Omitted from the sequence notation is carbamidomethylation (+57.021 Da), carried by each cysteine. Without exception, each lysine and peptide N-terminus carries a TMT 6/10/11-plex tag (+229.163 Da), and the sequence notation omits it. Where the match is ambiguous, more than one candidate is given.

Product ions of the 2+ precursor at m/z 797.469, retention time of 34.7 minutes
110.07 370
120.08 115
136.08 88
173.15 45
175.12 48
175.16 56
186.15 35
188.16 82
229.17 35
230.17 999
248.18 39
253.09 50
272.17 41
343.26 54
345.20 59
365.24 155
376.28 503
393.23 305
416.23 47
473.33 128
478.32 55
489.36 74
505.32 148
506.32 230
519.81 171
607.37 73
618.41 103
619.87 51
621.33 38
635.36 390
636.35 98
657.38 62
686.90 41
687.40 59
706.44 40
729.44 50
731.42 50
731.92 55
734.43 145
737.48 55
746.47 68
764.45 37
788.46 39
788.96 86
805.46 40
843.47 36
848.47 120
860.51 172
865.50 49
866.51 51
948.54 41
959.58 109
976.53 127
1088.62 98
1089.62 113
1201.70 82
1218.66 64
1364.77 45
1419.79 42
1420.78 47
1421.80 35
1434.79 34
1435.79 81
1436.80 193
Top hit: YLEVNQLEK 99%
PTMs: only the fixed ones; Chemical formula: C67[13C]8H122N14[15N]2O21; Bond coverage: 8 of 8; Taxon: Homo sapiens; Precursor neutral mass: 1592.923 Da; Termini: one end was not made by the enzyme
Peak assignments: cleaved tag = 230.17; y1 = 376.28; b3 = 635.36; b1 = 393.23; b2 = 506.32; y5 = 860.51; a1 = 365.24; y2 = 505.32; b4 = 734.43; b6 = 976.53; b5 = 848.47; b7 = 1089.62; y6 = 959.58; y3 = 618.41; y7 = 1088.62; imm Y = 136.08; p-17^2 = 788.96; y8 = 1201.70; a3 = 607.37; y4 = 746.47; b8 = 1218.66; a2 = 478.32; y4-17 = 729.44; a6 = 948.54; p-18^2 = 788.46; y5-17 = 843.47

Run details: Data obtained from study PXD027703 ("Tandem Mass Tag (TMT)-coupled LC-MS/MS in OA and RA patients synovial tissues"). The sample is from Homo sapiens. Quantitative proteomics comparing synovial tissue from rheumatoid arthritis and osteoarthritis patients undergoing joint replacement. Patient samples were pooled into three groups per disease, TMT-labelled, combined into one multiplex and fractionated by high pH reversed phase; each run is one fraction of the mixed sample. Sample conditions: run type: fraction series; material: synovial tissue; mixed groups: rheumatoid arthritis pools and osteoarthritis pools; extract: high pH reversed-phase peptide fraction. enzyme=trypsin. The spectra come from Q Exactive, and fragmentation was by HCD.